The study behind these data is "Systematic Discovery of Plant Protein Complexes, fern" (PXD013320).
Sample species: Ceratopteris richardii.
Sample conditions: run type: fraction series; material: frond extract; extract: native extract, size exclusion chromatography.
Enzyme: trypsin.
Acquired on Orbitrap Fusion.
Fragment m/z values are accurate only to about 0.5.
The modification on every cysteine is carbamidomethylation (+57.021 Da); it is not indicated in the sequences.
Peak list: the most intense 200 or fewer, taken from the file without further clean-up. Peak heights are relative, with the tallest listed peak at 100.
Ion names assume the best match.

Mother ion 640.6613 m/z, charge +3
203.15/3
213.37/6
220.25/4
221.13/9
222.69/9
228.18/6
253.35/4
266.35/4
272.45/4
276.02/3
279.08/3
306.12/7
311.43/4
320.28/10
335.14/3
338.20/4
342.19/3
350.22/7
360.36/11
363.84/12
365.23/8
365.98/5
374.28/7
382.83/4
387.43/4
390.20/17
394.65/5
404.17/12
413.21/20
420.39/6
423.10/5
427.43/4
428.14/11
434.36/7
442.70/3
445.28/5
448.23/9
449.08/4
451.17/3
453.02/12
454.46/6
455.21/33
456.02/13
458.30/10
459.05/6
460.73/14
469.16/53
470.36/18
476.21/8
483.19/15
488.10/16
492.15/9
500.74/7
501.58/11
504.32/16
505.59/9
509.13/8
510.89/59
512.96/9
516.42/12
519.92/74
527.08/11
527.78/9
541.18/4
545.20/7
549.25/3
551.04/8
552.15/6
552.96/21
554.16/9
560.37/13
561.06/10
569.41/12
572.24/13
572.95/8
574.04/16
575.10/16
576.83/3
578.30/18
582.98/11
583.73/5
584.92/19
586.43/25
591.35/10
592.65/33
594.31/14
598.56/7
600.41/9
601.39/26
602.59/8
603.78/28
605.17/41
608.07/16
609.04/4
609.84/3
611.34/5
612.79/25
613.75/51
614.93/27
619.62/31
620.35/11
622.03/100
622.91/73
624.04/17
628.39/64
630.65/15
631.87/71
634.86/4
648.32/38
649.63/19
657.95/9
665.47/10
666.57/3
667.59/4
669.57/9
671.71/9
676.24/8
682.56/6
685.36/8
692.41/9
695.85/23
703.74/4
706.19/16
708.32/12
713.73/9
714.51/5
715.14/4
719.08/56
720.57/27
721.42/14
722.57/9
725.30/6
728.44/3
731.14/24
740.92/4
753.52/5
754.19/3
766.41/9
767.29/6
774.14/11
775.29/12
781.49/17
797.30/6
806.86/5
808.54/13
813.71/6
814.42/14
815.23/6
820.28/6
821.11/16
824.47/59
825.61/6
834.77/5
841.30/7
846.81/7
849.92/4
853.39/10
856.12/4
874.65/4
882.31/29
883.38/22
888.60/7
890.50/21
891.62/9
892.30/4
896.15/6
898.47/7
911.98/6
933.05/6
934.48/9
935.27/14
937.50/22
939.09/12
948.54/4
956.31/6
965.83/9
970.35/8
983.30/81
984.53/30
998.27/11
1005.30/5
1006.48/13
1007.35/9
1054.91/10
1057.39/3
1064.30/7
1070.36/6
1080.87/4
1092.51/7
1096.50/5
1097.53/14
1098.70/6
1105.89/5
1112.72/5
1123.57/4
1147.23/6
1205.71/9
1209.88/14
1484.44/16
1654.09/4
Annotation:
- 551.04: y5+
- 648.32: y6+
- 719.08: y7+
- 882.31: y8+
- 983.30: y9+
- 492.15: y9++
- 1096.50: y10+
- 671.71: y12++
- 824.47: y15++
- 221.13: b5++
- 578.30: b6+
- 725.30: b7+
- 937.50: b9+
- 469.16: b9++
- 519.92: b10++
- 601.39: b11++
- 685.36: b13++
- 510.89: b10-H2O++
Assignment: SGKPAHM[Oxidation]VLTYAPAGFEK (strong)
Modifications: oxidation on M7 | Elemental formula: C87H134N22O25S | Theoretical neutral mass: 1918.9611 Da | Mass error: +0.5 ppm | Explained intensity: 21% | Bonds covered: 10 of 17 | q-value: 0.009 | Taxon: Ceratopteris richardii